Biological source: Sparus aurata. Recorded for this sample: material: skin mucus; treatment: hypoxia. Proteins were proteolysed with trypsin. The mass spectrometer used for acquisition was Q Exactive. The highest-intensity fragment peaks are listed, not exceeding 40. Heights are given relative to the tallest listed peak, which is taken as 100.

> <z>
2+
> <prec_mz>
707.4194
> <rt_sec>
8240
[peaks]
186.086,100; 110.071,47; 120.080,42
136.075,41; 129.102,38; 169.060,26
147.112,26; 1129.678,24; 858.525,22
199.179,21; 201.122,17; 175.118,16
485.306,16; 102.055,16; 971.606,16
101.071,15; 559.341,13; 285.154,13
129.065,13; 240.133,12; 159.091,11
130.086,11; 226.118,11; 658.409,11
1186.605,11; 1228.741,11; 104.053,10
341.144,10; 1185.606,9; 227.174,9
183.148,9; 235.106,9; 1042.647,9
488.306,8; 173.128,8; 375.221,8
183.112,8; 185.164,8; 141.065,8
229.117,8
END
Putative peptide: GQVSAITVVALLDK - almost certain
PTMs: none; Formula: C63H112N16O20; Monoisotopic mass: 1412.8239 Da; Backbone bonds with an ion: 10 of 13; From protein: Caveolae associated protein 2a (CAVIN2, A0A671W2Q9); Residues: 76-89; Protein's organism: Sparus aurata; Neutral mass: 1412.824 Da
Annotation:
186.086 b2
129.102 y1-H2O
169.060 b2-NH3
147.112 y1
1129.678 y11
858.525 y8
199.179 int(LL-CO)
201.122 int(TV)
971.606 y9
101.071 Q immonium
559.341 y5
285.154 b3
130.086 y1-NH3
658.409 y6
1228.741 y12
227.174 int(LL)
1042.647 y10
488.306 y4
173.128 int(TV-CO)
375.221 y3
183.112 int(TV-H2O)
229.117 int(LD)